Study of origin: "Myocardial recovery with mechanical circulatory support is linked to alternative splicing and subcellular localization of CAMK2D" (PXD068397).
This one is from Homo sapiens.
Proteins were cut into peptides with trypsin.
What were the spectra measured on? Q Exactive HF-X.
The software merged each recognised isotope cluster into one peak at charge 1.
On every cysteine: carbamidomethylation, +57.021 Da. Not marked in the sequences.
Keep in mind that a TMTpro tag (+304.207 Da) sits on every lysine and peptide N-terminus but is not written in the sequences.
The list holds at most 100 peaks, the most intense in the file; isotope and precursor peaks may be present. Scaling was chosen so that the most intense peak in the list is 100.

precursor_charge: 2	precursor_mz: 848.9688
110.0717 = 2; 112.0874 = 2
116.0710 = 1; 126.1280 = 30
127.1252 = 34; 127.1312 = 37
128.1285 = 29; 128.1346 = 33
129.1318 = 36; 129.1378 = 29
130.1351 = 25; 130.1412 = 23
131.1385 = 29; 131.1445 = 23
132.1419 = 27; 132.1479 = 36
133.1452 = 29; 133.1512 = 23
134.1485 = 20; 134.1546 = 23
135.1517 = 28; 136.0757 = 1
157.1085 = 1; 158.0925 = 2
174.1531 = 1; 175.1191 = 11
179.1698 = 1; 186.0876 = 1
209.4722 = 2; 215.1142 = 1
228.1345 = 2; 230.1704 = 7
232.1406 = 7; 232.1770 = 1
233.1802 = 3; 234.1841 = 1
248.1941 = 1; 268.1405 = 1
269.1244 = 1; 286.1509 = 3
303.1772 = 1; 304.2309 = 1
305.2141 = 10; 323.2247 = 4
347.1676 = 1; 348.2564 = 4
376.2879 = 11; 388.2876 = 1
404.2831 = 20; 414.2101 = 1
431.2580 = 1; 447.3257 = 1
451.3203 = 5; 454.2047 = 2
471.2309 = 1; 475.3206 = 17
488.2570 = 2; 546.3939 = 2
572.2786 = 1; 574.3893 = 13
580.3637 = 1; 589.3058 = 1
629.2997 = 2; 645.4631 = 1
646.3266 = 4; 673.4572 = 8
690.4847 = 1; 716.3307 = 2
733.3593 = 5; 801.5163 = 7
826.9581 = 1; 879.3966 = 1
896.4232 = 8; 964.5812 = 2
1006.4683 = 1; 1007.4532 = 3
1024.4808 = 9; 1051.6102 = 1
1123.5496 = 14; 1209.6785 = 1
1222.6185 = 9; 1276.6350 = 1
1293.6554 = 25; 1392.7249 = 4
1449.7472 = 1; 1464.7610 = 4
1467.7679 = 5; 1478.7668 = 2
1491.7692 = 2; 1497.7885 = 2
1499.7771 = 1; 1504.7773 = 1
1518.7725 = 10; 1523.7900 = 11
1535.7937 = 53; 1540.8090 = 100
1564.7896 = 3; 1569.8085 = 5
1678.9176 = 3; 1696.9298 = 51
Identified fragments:
  175.1191 y_1 +R
  303.1772 y_2 +Q
  488.2570 y_4 +GQ
  589.3058 y_5 +T
  646.3266 y_6 +G
  733.3593 y_7 +S
  896.4232 y_8 +Y
  1024.4808 y_9 +Q
  1123.5496 y_10 +V
  1222.6185 y_11 +V
  1293.6554 y_12 +A
  404.2831 b_1 +V
  475.3206 b_2 +A
  574.3893 b_3 +V
  673.4572 b_4 +V
  801.5163 b_5 +Q
  964.5812 b_6 +Y
  1051.6102 b_7 +S
  1209.6785 b_9 +GT
  157.1085 y_1-H2O
  158.0925 y_1-NH3
  286.1509 y_2-NH3
  414.2101 y_3-NH3
  471.2309 y_4-NH3
  572.2786 y_5-NH3
  629.2997 y_6-NH3
  716.3307 y_7-NH3
  879.3966 y_8-NH3
  1006.4683 y_9-H2O
  1007.4532 y_9-NH3
  1276.6350 y_12-NH3
  376.2879 a_1
  447.3257 a_2
  546.3939 a_3
  645.4631 a_4
  1696.9298 precursor
  112.0874 imm(R-NH3)
  136.0757 imm(Y)
  305.2141 cleaved tag
  126.1280 tag reporter
  127.1252 tag reporter
  127.1312 tag reporter
  128.1285 tag reporter
  128.1346 tag reporter
  129.1318 tag reporter
  129.1378 tag reporter
  130.1351 tag reporter
  130.1412 tag reporter
  131.1385 tag reporter
  131.1445 tag reporter
  132.1419 tag reporter
  132.1479 tag reporter
  133.1452 tag reporter
  133.1512 tag reporter
  134.1485 tag reporter
  134.1546 tag reporter
  135.1517 tag reporter
Possible identities:
1. VAVVQYSGTGQQR (confident, 99%)
PTMs: only the fixed ones; Theoretical neutral mass: 1695.9229 Da; Bonds covered: 11 of 12; Source protein: Collagen alpha-1(VI) chain (COL6A1, P12109)